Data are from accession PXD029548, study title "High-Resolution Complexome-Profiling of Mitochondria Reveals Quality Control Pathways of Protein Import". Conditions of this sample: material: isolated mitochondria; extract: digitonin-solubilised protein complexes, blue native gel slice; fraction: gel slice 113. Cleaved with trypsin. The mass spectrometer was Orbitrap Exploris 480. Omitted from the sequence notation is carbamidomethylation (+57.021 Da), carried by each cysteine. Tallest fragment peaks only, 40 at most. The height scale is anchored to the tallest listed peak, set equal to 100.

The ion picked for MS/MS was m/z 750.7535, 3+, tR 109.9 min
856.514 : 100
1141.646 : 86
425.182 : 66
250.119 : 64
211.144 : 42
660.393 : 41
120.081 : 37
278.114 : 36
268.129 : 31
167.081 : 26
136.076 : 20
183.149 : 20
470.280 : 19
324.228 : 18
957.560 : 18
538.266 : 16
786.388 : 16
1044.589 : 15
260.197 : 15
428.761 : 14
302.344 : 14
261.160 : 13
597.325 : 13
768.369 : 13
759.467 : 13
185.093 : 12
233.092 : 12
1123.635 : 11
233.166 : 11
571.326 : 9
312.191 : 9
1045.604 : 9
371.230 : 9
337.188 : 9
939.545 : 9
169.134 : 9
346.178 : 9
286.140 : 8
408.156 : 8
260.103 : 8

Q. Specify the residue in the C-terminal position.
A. K (lysine).

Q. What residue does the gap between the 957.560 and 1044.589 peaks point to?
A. Observed 87.029, residue mass 87.032, matched to serine (S).

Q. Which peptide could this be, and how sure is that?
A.
  NYFLFTPLLPSTPVGTIELK (99%)

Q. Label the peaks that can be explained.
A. 260.197 y2+ | 660.393 y6+ | 759.467 y7+ | 856.514 y8+ | 428.761 y8++ | 957.560 y9+ | 1044.589 y10+ | 1141.646 y11+ | 571.326 y11++ | 278.114 b2+ | 425.182 b3+ | 538.266 b4+ | 786.388 b6+ | 371.230 y3-H2O+ | 939.545 y9-H2O+ | 470.280 y9-H2O++ | 1123.635 y11-H2O+ | 260.103 b2-H2O+ | 408.156 b3-NH3+ | 768.369 b6-H2O+ | 250.119 a2+ | 167.081 internal-PS-H2O | 183.149 internal-PL-CO | 185.093 internal-PS | 211.144 internal-PL | 233.166 internal-FL-CO | 261.160 internal-FL | 268.129 internal-PST-H2O | 286.140 internal-PST | 312.191 internal-TPL | 324.228 internal-PLL | 346.178 internal-FTP | 597.325 internal-PVGTIE | 120.081 imm(F) | 136.076 imm(Y)

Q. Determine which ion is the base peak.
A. You are looking at y8+ at m/z 856.514, which corresponds to the last 8 residues (PVGTIELK), charge 1+.